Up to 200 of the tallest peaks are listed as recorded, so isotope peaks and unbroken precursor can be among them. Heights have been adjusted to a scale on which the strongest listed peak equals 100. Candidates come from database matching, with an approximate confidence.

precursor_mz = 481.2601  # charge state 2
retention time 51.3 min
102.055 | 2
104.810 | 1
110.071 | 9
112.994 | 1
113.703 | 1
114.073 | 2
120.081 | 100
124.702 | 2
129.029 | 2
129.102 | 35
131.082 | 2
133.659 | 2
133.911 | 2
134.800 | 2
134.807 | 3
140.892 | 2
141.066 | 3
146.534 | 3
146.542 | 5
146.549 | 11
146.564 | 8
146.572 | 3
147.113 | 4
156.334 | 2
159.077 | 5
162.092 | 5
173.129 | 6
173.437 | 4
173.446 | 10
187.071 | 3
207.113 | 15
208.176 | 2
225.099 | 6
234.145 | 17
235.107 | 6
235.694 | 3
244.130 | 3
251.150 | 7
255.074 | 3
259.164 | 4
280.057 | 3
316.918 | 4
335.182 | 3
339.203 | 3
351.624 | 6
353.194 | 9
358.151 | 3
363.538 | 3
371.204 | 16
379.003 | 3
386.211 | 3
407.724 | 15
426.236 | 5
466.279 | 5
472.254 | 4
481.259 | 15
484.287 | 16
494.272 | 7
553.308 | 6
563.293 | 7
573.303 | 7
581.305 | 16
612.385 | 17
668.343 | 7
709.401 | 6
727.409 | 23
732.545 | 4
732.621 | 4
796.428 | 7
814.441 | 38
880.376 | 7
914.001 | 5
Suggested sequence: FSDKLHSK (99%)
Calculated mass: 960.5029 Da; Precursor mass error: +2.9 ppm; Backbone bonds with an ion: 7 of 7; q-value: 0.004; Organism: Homo sapiens; Stretches of unproven order: none
Assignments:
147.113 → y1
234.145 → y2
371.204 → y3
484.287 → y4
612.385 → y5
727.409 → y6
814.441 → y7
407.724 → y7^2+
235.107 → b2
129.102 → y1-H2O
353.194 → y3-H2O
466.279 → y4-H2O
709.401 → y6-H2O
796.428 → y7-H2O
573.303 → b5-H2O
207.113 → a2
472.254 → parent-H2O^2+
481.259 → parent^2+
225.099 → int HS
244.130 → int DK
251.150 → int LH
494.272 → int DKLH
110.071 → imm(H)
120.081 → imm(F)

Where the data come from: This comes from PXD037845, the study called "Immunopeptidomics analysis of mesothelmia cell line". organism=Homo sapiens. Proteolytic digestion was not part of the sample preparation. The spectra were recorded on Orbitrap Fusion.